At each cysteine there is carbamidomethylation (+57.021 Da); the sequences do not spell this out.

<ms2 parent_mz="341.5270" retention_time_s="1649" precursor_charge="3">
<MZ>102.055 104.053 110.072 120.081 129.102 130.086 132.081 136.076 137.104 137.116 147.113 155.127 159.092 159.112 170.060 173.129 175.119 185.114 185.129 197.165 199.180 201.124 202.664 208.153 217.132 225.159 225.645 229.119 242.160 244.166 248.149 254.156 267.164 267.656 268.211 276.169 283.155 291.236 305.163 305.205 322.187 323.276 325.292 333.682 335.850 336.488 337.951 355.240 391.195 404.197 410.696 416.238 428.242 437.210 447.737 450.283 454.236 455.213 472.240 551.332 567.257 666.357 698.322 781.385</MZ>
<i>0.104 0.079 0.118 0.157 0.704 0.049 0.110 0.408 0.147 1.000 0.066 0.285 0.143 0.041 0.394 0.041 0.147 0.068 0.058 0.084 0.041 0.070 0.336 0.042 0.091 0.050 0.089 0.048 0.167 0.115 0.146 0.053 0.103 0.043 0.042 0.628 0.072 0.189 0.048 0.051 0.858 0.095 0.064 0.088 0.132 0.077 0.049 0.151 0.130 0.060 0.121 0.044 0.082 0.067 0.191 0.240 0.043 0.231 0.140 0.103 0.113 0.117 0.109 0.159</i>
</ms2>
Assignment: KLDDTKFR (confidence 0.50) or KLDN(+0.98)TKFR (confidence 0.40)
Neutral mass: 1021.559 Da
Interpreted peaks (best match): 175.12 [y1 +R], 322.19 [y2 +F], 450.28 [y3 +K], 225.65 [y3^2], 551.33 [y4 +T], 276.17 [y4^2], 666.36 [y5 +D], 333.68 [y5^2], 781.39 [y6 +D], 391.20 [y6^2], 447.74 [y7^2 +L], 472.24 [b4], 305.16 [y2-NH3], 217.13 [y3-NH3^2], 267.16 [y4-H2O^2], 267.66 [y4-NH3^2], 225.16 [b2-NH3], 455.21 [b4-NH3], 335.85 [precursor-NH3^3], 120.08 [imm F]

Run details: The biological source of the sample is Homo sapiens. Conditions of this sample: material: prostate tissue, FFPE radical prostatectomy; extract: whole cell protein extract, FASP digest; method: super-SILAC spike-in, SAX fractionation, Q Exactive. Peptides were produced with trypsin as the protease. Fragmentation | HCD.